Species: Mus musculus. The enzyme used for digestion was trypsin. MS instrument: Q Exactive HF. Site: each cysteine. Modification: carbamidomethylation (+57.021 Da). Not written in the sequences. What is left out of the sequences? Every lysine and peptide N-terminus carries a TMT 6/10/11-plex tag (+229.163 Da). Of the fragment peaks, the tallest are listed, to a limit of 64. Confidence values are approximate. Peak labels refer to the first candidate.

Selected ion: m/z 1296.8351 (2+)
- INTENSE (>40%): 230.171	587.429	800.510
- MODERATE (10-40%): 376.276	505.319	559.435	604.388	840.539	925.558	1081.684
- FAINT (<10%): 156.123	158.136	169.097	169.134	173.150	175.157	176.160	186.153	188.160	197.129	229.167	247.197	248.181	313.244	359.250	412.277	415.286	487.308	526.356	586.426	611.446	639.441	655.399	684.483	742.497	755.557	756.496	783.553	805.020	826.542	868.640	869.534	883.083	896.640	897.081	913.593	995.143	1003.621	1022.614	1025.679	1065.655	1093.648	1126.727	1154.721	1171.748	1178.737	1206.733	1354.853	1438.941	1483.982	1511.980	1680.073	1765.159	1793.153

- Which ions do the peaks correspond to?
  376.276 y1, 505.319 y2, 604.388 y3, 800.510 y5, 913.593 y6, 1081.684 y8, 1438.941 y9, 1003.621 y14++, 587.429 b1, 684.483 b2, 783.553 b3, 896.640 b4, 1025.679 b5, 1154.721 b6, 1511.980 b7, 756.496 b7++, 805.020 b8++, 1680.073 b9, 840.539 b9++, 1793.153 b10, 897.081 b10++, 995.143 b12++, 359.250 y1-NH3, 487.308 y2-H2O, 559.435 a1, 755.557 a3, 868.640 a4, 1126.727 a6, 1483.982 a7, 1765.159 a10, 169.097 internal PA, 169.134 internal PV-CO, 197.129 internal PV, 526.356 internal KPA, 639.441 internal KPAI, 655.399 internal EKPA, 925.558 internal PVIEEK, 230.171 cleaved tag

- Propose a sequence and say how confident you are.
  KPVIEEKPAIPVVEK, confident, 99%

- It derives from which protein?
  Titin (Ttn, A2ASS6), residues 12441 to 12455.

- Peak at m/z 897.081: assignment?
  mz=897.081; ion=b10++; description=the first 10 residues (KPVIEEKPAI), charge 2+

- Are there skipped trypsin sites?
  No missed cleavages.

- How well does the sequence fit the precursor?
  Using the theoretical m/z of 1296.8291, one obtains an error of +4.6 ppm.